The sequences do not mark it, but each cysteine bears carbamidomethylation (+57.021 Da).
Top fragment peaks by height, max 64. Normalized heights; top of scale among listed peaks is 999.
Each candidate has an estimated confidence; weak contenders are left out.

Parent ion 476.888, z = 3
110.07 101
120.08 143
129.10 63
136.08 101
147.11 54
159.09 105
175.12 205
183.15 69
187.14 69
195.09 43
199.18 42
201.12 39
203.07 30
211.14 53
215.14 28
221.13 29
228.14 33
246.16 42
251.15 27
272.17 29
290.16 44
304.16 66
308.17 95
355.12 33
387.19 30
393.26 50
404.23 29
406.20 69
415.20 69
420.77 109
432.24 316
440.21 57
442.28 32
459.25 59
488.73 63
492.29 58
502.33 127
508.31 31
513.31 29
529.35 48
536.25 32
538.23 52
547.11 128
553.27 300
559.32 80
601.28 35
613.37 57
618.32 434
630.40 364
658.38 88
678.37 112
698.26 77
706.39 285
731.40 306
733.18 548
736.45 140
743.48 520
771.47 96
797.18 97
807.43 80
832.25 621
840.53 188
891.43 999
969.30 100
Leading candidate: DDLGHCIWWAR (prob. 0.99)
Modified residues: only the fixed ones | Share of listed intensity explained: 33% | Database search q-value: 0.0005 | Organism: Toxoplasma gondii | Observed mass: 1427.642 Da | Order taken from the database: D1-H5
Explained peaks: 110.07 = H immonium; 159.09 = W immonium; 175.12 = y1; 203.07 = a2; 246.16 = y2; 308.17 = internal LGH; 355.12 = internal GHC; 432.24 = y3; 538.23 = b5; 601.28 = y4-NH3; 618.32 = y4; 698.26 = b6; 731.40 = y5; 891.43 = y6

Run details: The study covers Homo sapiens and Toxoplasma gondii RH. The study tests whether the transcription factors AP2XII-1 and AP2XI-2 repress merozoite genes in Toxoplasma tachyzoites. Human fibroblasts were infected with an RH strain in which both factors carry auxin-inducible degrons. The cells were treated with indole-3-acetic acid for 24, 32 or 48 h or mock-treated, and whole-proteome changes were measured in three biological replicates per condition. Recorded for this sample: strain: RH AP2XII-1 mAID / AP2XI-2 mAID; material: infected human foreskin fibroblast cells; genotype: AP2XII-1 and AP2XI-2 conditional double knockdown (auxin-inducible degron); treatment: indole-3-acetic acid (AP2 depletion); time: 48 h; medium: DMEM with 10% fetal bovine serum. For digestion, trypsin was used. Mass spectrometer: Q Exactive HF.